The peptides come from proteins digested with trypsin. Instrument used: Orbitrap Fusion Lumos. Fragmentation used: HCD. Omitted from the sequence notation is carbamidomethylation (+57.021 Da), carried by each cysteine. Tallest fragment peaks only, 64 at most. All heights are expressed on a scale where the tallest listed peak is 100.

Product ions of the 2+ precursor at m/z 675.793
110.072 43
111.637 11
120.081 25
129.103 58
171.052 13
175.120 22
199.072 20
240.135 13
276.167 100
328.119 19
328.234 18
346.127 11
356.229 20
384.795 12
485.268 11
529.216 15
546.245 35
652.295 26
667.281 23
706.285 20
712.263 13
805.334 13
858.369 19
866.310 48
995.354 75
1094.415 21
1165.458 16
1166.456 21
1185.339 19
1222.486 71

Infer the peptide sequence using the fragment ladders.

Precursor m/z 675.793 at 2+ works out to 1349.571 Da neutral mass.

y series (read from the C-terminus; start 19.018, water plus a proton):
y1 175.120: +156.102 = R
y 546.245: +371.125 = a gap of unknown composition
y 706.285: +160.040 = C(+57.02)
y 866.310: +160.025 = C(+57.02)
y 995.354: +129.044 = E
y 1094.415: +99.061 = V
y 1165.458: +71.043 = A
y 1222.486: +57.028 = G
Taking the last y ion from MH+ leaves 128.09 = K

The b-ion series, read from the N-terminus, with a start of 1.007 (one proton):
b 356.229: +355.222 = a gap of unknown composition
b 485.268: +129.039 = E
b 805.334: +320.066 = perhaps C(+57.02) + C(+57.02)

Partial sequence: KGAVECC(371.125 Da)R.

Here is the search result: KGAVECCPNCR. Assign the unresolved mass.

PNC[Carbamidomethyl] accounts for the 371.125 gap (calc. 371.126).
Whole peptide: calculated 1349.564 Da, measured 1349.571.

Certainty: 99%
Fragment assignments: y1 (175.120), b3-NH3 (240.135), a4 (328.234), b4 (356.229), b5 (485.268), y4-NH3 (529.216), y4 (546.245), prec-NH3^2 (667.281), y5 (706.285), b7 (805.334), y6 (866.310), y7 (995.354), y8 (1094.415), y9 (1165.458), y9+i (1166.456), y10 (1222.486)